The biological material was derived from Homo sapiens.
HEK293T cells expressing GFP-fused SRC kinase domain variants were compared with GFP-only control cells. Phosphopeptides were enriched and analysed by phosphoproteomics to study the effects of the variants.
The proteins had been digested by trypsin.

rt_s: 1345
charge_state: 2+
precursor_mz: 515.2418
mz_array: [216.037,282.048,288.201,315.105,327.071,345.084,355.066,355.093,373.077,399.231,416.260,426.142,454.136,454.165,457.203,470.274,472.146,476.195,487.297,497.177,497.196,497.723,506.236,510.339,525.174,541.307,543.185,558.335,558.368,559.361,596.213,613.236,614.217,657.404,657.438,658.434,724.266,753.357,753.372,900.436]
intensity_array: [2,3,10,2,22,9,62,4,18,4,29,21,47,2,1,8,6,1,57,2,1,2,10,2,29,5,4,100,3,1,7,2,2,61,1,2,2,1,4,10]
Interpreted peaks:
288.201  y2 +LR
416.260  y3 +Q
487.297  y4 +A
558.335  y5 +A
657.404  y6 +V
900.436  y7 +Y(ph)
373.077  b2 +EY(ph)
472.146  b3 +V
543.185  b4 +A
614.217  b5 +A
399.231  y3-NH3
470.274  y4-NH3
541.307  y5-NH3
355.066  b2-H2O
454.136  b3-H2O
525.174  b4-H2O
596.213  b5-H2O
724.266  b6-H2O
345.084  a2
506.236  p-H2O 2+
Proposed peptide: EY(ph)VAAQLR
Confidence: 99%
Modifications: phosphorylation on Y2 | Molecular formula: C42H69N12O16P | Calculated mass: 1028.4692 Da | Precursor error: -0.2 ppm | Source protein: Scaffold attachment factor B2 (SAFB2, Q14151) | Protein positions: 164-171 | Protein's organism: Homo sapiens | Precursor neutral mass: 1028.469 Da | Stretches of unproven order: L7-R8